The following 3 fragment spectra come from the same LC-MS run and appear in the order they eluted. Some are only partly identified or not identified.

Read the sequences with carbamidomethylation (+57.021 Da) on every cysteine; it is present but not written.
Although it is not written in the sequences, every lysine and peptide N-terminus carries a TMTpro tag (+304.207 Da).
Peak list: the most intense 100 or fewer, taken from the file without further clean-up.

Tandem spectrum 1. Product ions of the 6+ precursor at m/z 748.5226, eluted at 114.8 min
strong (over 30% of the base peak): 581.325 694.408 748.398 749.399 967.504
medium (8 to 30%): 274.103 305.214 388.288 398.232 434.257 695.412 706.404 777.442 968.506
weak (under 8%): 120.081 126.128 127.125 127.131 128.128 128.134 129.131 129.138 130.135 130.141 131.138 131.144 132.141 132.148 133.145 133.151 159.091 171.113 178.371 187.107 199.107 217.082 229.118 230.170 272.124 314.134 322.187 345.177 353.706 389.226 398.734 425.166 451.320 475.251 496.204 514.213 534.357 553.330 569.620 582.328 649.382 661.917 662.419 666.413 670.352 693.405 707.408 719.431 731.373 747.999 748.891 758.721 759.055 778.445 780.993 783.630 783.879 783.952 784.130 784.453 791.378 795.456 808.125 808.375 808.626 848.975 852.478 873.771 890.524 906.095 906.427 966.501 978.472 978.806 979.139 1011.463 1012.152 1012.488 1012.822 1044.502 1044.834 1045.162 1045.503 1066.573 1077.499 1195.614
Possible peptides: none found

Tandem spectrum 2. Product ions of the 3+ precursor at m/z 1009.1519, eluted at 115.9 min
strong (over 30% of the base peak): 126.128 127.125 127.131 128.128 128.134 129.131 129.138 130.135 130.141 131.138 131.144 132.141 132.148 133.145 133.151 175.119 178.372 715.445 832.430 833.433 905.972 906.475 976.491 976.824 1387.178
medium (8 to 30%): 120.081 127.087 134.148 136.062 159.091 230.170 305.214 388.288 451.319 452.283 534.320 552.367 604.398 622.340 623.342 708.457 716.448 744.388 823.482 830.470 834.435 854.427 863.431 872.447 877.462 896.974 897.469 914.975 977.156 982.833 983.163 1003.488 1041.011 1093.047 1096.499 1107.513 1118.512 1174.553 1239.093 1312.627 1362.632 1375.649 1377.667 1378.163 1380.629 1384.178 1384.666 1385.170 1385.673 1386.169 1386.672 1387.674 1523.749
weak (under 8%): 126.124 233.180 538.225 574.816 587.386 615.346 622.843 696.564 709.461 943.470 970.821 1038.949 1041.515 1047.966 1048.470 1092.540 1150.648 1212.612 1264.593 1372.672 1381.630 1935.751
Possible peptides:
1) FYEQMNGPVT(ph)SGSRQEN(deam)GASVILR, probability 0.90
Peak identities: immonium F (120.081), reporter ion (126.124), reporter ion (126.128), reporter ion (127.125), reporter ion (127.131), reporter ion (128.128), reporter ion (128.134), reporter ion (129.131), reporter ion (129.138), reporter ion (130.135), reporter ion (130.141), reporter ion (131.138), reporter ion (131.144), reporter ion (132.141), reporter ion (132.148), reporter ion (133.145), reporter ion (133.151), reporter ion (134.148), y1 (175.119), whole tag (305.214), b1 (452.283), y5 (587.386), b2 (615.346), y11++ (622.340), y11++ iso1 (622.843), y7 (715.445), y7 iso1 (716.448), b3 (744.388), y8 (830.470), b4 (872.447), y17-H3PO4++ (877.462), y18-H3PO4++ (905.972), y18-H3PO4++ iso1 (906.475), p-H3PO4+++ (976.491), p-H3PO4+++ iso1 (976.824), p-H3PO4+++ iso2 (977.156), b5 (1003.488), y21-H3PO4++ (1092.540), y21-H3PO4++ iso1 (1093.047), b7 (1174.553)

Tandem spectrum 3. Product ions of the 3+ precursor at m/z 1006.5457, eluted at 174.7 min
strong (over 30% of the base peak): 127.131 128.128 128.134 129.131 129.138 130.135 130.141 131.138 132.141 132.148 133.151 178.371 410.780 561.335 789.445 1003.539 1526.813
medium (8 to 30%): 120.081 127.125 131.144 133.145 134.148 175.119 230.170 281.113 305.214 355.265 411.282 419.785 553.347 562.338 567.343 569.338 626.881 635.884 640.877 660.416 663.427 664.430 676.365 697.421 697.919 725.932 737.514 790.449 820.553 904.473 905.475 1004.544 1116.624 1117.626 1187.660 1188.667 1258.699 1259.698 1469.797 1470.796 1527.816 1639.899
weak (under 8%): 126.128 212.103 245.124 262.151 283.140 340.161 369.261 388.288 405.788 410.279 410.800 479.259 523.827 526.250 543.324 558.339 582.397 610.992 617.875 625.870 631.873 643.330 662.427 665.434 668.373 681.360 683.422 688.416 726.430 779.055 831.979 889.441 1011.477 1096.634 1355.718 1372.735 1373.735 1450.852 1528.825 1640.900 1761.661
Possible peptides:
1) KT(ph)PESFLGPNAALVDLDSLVSR, probability 0.98
Peak identities: immonium F (120.081), reporter ion (126.128), reporter ion (127.125), reporter ion (127.131), reporter ion (128.128), reporter ion (128.134), reporter ion (129.131), reporter ion (129.138), reporter ion (130.135), reporter ion (130.141), reporter ion (131.138), reporter ion (131.144), reporter ion (132.141), reporter ion (132.148), reporter ion (133.145), reporter ion (133.151), reporter ion (134.148), y1 (175.119), int PN (212.103), y2-NH3 (245.124), y2 (262.151), int PNA (283.140), whole tag (305.214), int GPNA (340.161), b1++ (369.261), b2-H3PO4++ (410.780), b2-H3PO4++ iso1 (411.282), b4-H3PO4++ (523.827), y5-H2O (543.324), y5 (561.335), y5 iso1 (562.338), b5-H3PO4++ (567.343), b6-H3PO4++ (640.877), y6 (676.365), b7-H3PO4++ (697.421), b7-H3PO4++ iso1 (697.919), b8-H3PO4++ (725.932), b8-H3PO4++ iso1 (726.430), b1 (737.514), y7 (789.445), y7 iso1 (790.449), b2-H3PO4 (820.553), y8 (904.473), y8 iso1 (905.475), y9 (1003.539), y9 iso1 (1004.544), y10 (1116.624), y10 iso1 (1117.626), y11 (1187.660), y11 iso1 (1188.667), y12 (1258.699), y12 iso1 (1259.698), y13-NH3 (1355.718), y13 (1372.735), y13 iso1 (1373.735), b8-H3PO4 (1450.852), y14 (1469.797), y14 iso1 (1470.796), y15 (1526.813), y15 iso1 (1527.816), y15 iso2 (1528.825), y16 (1639.899), y16 iso1 (1640.900)

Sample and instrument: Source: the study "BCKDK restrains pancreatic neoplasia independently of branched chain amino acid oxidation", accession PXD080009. Organism(s): Mus musculus. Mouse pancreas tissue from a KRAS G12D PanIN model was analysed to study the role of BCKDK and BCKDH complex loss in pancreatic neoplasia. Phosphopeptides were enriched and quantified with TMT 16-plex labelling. Pancreas ground under liquid nitrogen, lysed with SDC, S-trap tryptic digestion, TMTpro 16-plex labelling, Fe-NTA phosphopeptide enrichment, nanoLC Orbitrap Fusion Lumos with FAIMS, DDA hrMS2. Experimental condition: material: pancreas tissue; extract: phosphopeptide enrichment (Fe-NTA). The proteins were cleaved with trypsin. Instrument: Orbitrap Fusion Lumos (fragmentation by HCD).